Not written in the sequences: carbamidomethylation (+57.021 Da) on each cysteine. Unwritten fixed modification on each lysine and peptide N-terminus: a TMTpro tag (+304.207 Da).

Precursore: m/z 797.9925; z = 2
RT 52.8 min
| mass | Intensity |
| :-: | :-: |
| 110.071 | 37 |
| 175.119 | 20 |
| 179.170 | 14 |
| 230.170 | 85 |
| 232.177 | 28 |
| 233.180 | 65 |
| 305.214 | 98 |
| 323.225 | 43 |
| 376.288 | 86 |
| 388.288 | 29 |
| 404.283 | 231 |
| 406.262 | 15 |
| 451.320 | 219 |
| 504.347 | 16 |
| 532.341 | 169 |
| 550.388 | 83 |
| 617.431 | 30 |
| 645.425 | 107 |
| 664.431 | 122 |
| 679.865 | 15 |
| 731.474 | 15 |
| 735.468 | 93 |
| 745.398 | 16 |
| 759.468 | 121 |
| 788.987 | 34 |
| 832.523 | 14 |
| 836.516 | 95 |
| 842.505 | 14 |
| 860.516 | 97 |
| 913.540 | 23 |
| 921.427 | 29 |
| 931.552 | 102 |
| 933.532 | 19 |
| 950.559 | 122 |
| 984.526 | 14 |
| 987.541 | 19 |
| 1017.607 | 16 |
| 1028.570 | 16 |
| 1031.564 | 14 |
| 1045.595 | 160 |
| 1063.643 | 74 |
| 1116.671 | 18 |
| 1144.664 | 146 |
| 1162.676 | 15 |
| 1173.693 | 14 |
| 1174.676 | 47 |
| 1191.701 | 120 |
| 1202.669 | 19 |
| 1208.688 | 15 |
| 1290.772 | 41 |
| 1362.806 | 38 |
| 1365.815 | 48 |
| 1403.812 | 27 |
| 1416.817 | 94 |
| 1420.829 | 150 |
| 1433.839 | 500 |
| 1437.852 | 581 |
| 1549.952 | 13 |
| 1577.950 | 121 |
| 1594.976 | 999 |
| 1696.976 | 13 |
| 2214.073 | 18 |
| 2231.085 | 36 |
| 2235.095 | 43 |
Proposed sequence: VQLNTANVK (prob. 0.99)
PTMs: only the fixed ones; Elemental formula: C58[13C]14H125N15[15N]4O20; Precursor mass error: +0.3 ppm; Share of listed intensity explained: 61%; Bonds covered: 8 of 8; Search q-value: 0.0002; From protein: Small ribosomal subunit protein mS31 (Mrps31, B0BN56); Position in protein: 99-107; Protein's organism: Rattus norvegicus; Measured neutral mass: 1593.970 Da; Stretches of unproven order: none
Peaks accounted for: precursor at 1594.976; b1 at 404.283; y1 at 451.320; b2 at 532.341; b7 at 1045.595; b8 at 1144.664; y3 at 664.431; y6 at 950.559; b4 at 759.468; y8 at 1191.701; b3 at 645.425; b6 at 931.552; tag ion at 305.214; b5 at 860.516; y5 at 836.516; y4 at 735.468; a1 at 376.288; y2 at 550.388; y7 at 1063.643; y8-NH3 at 1174.676; precursor-H2O++ at 788.987; a3 at 617.431; b6-H2O at 913.540; y6-NH3 at 933.532; a8 at 1116.671; a7 at 1017.607; a2 at 504.347; b7-NH3 at 1028.570; a4 at 731.474; a5 at 832.523; b5-H2O at 842.505; y8-H2O at 1173.693

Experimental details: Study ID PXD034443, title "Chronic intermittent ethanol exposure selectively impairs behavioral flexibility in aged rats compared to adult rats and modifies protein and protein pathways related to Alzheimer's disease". In terms of species, the sample is from Rattus norvegicus. Sample conditions: material: hippocampus; time: aged (70 weeks old at start); tmt mix: ethanol gavage and water gavage rats; fraction: 12. The peptides come from proteins digested with trypsin. The instrument used was Q Exactive HF.